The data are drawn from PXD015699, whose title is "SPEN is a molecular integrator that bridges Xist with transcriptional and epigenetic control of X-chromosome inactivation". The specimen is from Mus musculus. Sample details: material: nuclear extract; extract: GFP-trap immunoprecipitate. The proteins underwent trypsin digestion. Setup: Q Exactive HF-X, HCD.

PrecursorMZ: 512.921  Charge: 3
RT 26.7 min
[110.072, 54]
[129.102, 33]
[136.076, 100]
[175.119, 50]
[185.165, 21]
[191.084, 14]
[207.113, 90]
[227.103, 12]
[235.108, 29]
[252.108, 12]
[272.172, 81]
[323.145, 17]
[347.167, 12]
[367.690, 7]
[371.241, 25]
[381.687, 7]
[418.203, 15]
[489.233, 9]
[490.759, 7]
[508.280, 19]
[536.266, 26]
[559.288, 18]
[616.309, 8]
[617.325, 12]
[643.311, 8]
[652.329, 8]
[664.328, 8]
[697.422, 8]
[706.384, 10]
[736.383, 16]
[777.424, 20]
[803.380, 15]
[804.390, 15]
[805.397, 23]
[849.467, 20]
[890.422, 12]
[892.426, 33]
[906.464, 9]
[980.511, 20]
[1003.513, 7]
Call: AYANHMINNHVPR, very strong
Elemental formula: C66H101N23O18S | Calculated mass: 1535.7416 Da | Intensity explained: 61% | Bonds covered: 9 of 12 | From protein: Pogo transposable element with ZNF domain (Pogz, Q8BZH4) | Position in protein: 781-793 | Protein's organism: Mus musculus | Order not fixed by the main ion series: A1-Y2, N8-H10
Peak annotations:
[110.072, 54] = Imm-H
[129.102, 33] = unassigned
[136.076, 100] = Imm-Y
[175.119, 50] = y1
[185.165, 21] = unassigned
[191.084, 14] = unassigned
[207.113, 90] = a2
[227.103, 12] = unassigned
[235.108, 29] = b2
[252.108, 12] = internal-NH
[272.172, 81] = y2
[323.145, 17] = internal-ANH
[347.167, 12] = unassigned
[367.690, 7] = unassigned
[371.241, 25] = y3
[381.687, 7] = unassigned
[418.203, 15] = unassigned
[489.233, 9] = unassigned
[490.759, 7] = y8^2
[508.280, 19] = unassigned
[536.266, 26] = unassigned
[559.288, 18] = y9^2
[616.309, 8] = y10^2
[617.325, 12] = unassigned
[643.311, 8] = y11-NH3^2
[652.329, 8] = unassigned
[664.328, 8] = unassigned
[697.422, 8] = unassigned
[706.384, 10] = unassigned
[736.383, 16] = y6
[777.424, 20] = unassigned
[803.380, 15] = unassigned
[804.390, 15] = unassigned
[805.397, 23] = unassigned
[849.467, 20] = y7
[890.422, 12] = unassigned
[892.426, 33] = unassigned
[906.464, 9] = unassigned
[980.511, 20] = y8
[1003.513, 7] = unassigned